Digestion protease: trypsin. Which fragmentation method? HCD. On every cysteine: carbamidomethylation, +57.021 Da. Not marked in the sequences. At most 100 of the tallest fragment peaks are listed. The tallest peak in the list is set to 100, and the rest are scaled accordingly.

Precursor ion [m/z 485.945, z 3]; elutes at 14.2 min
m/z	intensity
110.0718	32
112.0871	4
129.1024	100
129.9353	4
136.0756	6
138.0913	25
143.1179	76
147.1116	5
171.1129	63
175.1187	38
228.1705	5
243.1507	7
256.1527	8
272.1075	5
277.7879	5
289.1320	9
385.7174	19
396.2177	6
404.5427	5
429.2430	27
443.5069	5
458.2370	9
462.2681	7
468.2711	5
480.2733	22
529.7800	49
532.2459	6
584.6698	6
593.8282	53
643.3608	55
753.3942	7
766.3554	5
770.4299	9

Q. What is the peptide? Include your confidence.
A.
- AVVKCKPTSPGRR [almost certain]

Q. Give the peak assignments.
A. immonium R-17 (112.0871), a2 (143.1179), b2 (171.1129), y1 (175.1187), internal VK (228.1705), y4(2+) (243.1507), internal KC (289.1320), y7(2+) (385.7174), y10(3+) (396.2177), y11(3+) (429.2430), y12(3+) (462.2681), y4-17 (468.2711), p-17(3+) (480.2733), y9(2+) (529.7800), y10(2+) (593.8282), y11(2+) (643.3608), y7-17 (753.3942), y7 (770.4299)